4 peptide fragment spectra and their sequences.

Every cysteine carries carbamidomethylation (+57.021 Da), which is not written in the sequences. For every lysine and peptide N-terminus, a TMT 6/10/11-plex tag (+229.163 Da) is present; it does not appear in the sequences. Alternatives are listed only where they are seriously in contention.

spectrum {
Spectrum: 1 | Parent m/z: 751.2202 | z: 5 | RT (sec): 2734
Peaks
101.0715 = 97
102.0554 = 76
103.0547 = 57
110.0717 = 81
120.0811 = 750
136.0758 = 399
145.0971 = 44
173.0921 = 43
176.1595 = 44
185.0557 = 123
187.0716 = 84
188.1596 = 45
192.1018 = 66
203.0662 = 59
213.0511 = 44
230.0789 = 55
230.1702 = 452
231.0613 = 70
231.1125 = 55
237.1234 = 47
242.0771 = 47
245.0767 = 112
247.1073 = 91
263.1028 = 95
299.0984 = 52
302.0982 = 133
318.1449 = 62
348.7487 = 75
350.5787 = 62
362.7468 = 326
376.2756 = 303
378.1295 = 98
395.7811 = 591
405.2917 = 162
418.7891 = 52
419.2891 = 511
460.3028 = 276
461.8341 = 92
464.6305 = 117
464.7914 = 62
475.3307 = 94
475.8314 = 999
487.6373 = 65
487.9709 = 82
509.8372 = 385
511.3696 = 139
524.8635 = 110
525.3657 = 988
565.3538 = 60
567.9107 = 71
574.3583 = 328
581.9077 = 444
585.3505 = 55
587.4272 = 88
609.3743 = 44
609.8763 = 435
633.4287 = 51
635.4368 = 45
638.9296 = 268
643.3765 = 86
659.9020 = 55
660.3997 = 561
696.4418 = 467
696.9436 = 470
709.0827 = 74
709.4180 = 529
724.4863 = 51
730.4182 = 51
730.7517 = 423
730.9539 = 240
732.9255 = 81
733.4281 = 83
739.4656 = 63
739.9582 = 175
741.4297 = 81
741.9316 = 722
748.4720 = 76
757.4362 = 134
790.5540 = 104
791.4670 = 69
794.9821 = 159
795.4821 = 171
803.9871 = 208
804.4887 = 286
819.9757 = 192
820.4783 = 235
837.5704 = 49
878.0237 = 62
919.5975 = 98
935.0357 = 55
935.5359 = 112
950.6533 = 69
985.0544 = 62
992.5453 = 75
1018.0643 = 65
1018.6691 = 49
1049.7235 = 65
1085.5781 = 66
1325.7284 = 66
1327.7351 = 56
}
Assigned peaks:
  101.0715 immonium Q
  102.0554 immonium E
  110.0717 immonium H
  120.0811 immonium F
  136.0758 immonium Y
  145.0971 int. TA-CO
  173.0921 int. TA
  185.0557 int. DS-H2O
  187.0716 int. EG
  203.0662 int. DS
  230.0789 int. ND
  230.1702 tag ion
  231.0613 int. DD
  245.0767 int. DE
  263.1028 int. FD
  302.0982 int. DEG
  350.5787 b5+++
  362.7468 b2++
  376.2756 y1
  378.1295 int. FDD
  395.7811 y3++
  419.2891 b3++
  460.3028 y4++
  464.6305 b8+++
  475.8314 b4++
  509.8372 y5++
  525.3657 b5++
  565.3538 y6-H2O++
  574.3583 y6++
  581.9077 b6++
  585.3505 b11+++
  587.4272 b1
  609.8763 y7++
  638.9296 b7++
  660.3997 y8++
  696.4418 b8++
  696.9436 b8++ M+1
  724.4863 b2
  730.9539 b9-H2O++
  732.9255 y9-H2O++
  733.4281 y9-H2O++ M+1
  739.9582 b9++
  741.9316 y9++
  790.5540 y3
  791.4670 y10++
  794.9821 b10-H2O++
  795.4821 b10-H2O++ M+1
  803.9871 b10++
  804.4887 b10++ M+1
  819.9757 y11++
  820.4783 y11++ M+1
  837.5704 b3
  919.5975 y4
  935.0357 b12++
  935.5359 b12++ M+1
  950.6533 b4
  992.5453 b13++
  1018.6691 y5
  1049.7235 b5
  1085.5781 b15++
Top candidate: KHILVINDSQFDDEGVYTAEVEGKK isolated at M+1 (prob. 99%)
Explained intensity: 79%
Backbone bonds with an ion: 23 of 24
Neutral mass: 3751.065 Da (M+1 peak)
Residues the ladder does not order: G23-K24

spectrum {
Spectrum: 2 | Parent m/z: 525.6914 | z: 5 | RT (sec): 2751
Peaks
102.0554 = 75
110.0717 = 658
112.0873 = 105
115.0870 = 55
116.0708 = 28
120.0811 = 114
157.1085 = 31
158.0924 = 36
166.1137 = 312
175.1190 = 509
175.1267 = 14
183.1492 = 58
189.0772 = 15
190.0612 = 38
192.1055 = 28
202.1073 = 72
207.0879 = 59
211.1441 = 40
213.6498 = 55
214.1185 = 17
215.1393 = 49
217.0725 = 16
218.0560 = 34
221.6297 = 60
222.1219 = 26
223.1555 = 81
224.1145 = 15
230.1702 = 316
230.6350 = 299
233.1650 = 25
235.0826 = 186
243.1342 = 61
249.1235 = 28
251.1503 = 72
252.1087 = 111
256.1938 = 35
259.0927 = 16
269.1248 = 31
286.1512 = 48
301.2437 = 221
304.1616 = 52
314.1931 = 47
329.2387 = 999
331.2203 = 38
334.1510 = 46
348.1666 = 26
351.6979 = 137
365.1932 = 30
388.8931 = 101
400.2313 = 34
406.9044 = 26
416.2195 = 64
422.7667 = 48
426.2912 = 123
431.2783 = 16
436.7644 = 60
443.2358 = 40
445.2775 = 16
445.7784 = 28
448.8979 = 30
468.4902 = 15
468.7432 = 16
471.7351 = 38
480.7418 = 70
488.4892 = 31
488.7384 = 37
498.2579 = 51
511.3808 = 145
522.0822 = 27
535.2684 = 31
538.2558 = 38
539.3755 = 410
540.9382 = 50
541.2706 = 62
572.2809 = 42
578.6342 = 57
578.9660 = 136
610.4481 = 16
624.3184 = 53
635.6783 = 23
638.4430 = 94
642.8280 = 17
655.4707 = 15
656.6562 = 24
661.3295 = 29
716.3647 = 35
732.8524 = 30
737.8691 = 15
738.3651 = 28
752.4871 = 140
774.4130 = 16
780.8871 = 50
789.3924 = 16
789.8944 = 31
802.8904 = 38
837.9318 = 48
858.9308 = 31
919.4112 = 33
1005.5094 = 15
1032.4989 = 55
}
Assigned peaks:
  102.0554 immonium E
  110.0717 immonium H
  112.0873 immonium R-NH3
  120.0811 immonium F
  157.1085 y1-H2O
  158.0924 y1-NH3
  166.1137 y2++
  175.1190 y1
  183.1492 int. PI-CO
  211.1441 int. PI
  214.1185 int. VN
  215.1393 int. LE-CO
  221.6297 y3-H2O++
  222.1219 y3-NH3++
  223.1555 int. HL-CO
  224.1145 int. NH-CO
  230.1702 tag ion
  230.6350 y3++
  243.1342 int. LE
  251.1503 int. HL
  252.1087 int. NH
  259.0927 int. EE
  286.1512 y4-H2O++
  301.2437 a1
  314.1931 y2-NH3
  329.2387 b1
  331.2203 y2
  351.6979 y5++
  365.1932 int. NHL
  416.2195 y6++
  426.2912 b2
  436.7644 b6-NH3++
  443.2358 y3-NH3
  445.2775 b6++
  445.7784 b6++ M+1
  448.8979 y10+++
  471.7351 y7-H2O++
  480.7418 y7++
  511.3808 a3
  538.2558 y8++
  539.3755 b3
  540.9382 y12+++
  541.2706 y12+++ M+1
  572.2809 y4-NH3
  578.6342 y13+++
  578.9660 y13+++ M+1
  610.4481 a4
  624.3184 y14+++
  638.4430 b4
  737.8691 y11-NH3++
  738.3651 y11-NH3++ M+1
  752.4871 b5
  858.9308 y13-NH3++
Top candidate: VPIVNHLEFLRDEELEERR isolated at M+2 (prob. 99%)
Explained intensity: 78%
Backbone bonds with an ion: 15 of 18
Neutral mass: 2623.421 Da (M+2 peak)
Residues the ladder does not order: E8-F9, L10-R11, L15-E16

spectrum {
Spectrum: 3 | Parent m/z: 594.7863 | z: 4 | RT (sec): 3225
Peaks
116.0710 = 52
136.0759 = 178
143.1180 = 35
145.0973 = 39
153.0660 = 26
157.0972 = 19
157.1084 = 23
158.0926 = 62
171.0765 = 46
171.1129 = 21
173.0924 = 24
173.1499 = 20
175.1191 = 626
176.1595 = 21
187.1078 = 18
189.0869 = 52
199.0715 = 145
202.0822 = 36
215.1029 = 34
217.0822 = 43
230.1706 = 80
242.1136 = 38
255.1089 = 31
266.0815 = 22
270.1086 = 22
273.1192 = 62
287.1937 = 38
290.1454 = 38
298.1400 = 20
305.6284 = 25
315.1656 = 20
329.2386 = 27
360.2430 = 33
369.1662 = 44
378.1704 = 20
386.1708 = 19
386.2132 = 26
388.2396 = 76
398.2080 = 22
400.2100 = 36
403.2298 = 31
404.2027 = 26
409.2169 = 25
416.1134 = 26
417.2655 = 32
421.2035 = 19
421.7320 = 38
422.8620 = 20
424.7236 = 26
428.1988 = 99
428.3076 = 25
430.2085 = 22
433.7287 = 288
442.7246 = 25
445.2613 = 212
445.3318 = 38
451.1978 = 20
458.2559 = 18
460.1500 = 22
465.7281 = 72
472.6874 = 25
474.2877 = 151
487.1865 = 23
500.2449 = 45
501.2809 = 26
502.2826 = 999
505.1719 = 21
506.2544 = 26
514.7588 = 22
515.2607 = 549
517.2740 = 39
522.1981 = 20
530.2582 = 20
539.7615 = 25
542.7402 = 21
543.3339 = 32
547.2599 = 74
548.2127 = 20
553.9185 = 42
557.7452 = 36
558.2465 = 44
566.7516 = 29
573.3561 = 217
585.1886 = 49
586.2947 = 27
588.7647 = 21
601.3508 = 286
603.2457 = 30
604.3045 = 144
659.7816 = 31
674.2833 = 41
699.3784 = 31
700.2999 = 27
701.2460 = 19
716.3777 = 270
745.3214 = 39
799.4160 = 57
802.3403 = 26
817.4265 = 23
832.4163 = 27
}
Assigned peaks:
  136.0759 immonium Y
  143.1180 int. AV-CO
  145.0973 int. TA-CO
  157.0972 int. GV
  157.1084 y1-H2O
  158.0926 y1-NH3
  171.1129 int. AV
  173.0924 int. TA
  175.1191 y1
  187.1078 int. VD-CO
  189.0869 int. DT-CO
  199.0715 int. DT-H2O
  202.0822 int. SN
  215.1029 int. VD
  217.0822 int. DT
  230.1706 tag ion
  273.1192 y2-NH3
  287.1937 b1
  290.1454 y2
  315.1656 int. ISN
  360.2430 a2
  388.2396 b2
  403.2298 y3
  416.1134 int. VYD(+37.95)
  417.2655 a3
  445.2613 b3
  474.2877 a4
  500.2449 y4-NH3
  502.2826 b4
  517.2740 y4
  557.7452 y9-H2O++
  558.2465 y9-H2O++ M+1
  566.7516 y9++
  573.3561 a5
  586.2947 y5-H2O
  601.3508 b5
  604.3045 y5
  659.7816 y11++
  699.3784 y6-H2O
  716.3777 b6
  799.4160 b7-H2O
  817.4265 b7
Top candidate: GTGGVDTAAVADVYDISNIDR with a calcium ion in place of two protons (+37.947 Da); the site is not settled (prob. 90%)
Neutral mass: 2375.116 Da

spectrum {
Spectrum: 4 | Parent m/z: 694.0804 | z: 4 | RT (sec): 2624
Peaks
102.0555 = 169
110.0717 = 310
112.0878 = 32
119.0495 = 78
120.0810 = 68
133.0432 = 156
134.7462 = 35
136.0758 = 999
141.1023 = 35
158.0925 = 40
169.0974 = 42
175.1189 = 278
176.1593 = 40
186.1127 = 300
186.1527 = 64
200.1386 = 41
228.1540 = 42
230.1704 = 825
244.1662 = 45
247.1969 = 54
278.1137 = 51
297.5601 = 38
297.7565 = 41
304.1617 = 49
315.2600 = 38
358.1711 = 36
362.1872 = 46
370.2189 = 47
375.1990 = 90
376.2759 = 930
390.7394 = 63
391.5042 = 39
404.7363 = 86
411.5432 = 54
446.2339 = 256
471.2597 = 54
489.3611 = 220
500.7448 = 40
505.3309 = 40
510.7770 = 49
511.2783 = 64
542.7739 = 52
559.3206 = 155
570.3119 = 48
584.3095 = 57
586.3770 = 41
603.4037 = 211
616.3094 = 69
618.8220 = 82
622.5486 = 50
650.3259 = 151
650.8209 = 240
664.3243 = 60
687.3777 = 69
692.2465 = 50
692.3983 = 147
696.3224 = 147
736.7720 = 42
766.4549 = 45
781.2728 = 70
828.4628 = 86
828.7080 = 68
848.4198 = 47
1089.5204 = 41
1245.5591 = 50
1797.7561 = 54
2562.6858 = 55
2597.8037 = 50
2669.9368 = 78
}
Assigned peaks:
  102.0555 immonium E
  110.0717 immonium H
  112.0878 immonium R-NH3
  120.0810 immonium F
  133.0432 immonium C(cam)
  136.0758 immonium Y
  158.0925 y1-NH3
  175.1189 y1
  230.1704 tag ion
  304.1617 y2
  358.1711 y3-NH3
  362.1872 b7+++
  375.1990 y3
  404.7363 b5++
  446.2339 y4
  542.7739 b7++
  559.3206 y5
  616.3094 b8++
  687.3777 y6
  696.3224 b9++
Top candidate: DRVAHM(+15.99)EFCYQELCQLAAER isolated at M+2 (prob. 99%)
Explained intensity: 47%
Backbone bonds with an ion: 10 of 19
Neutral mass: 2772.292 Da (M+2 peak)
Residues the ladder does not order: D1-H5, M6-E7, Y10-C14

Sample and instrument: Species of origin: Mus musculus. Muscle cryosections lysed in SDS, filter-aided digestion with trypsin, TMT10plex labelling, IPG-IEF pH 3.7-4.9 peptide fractionation; nanoLC C18 with DMSO/formic acid gradient, Q Exactive data-dependent top-5 HCD. The protease used was trypsin. Fragment spectra were generated by HCD and measured on Q Exactive.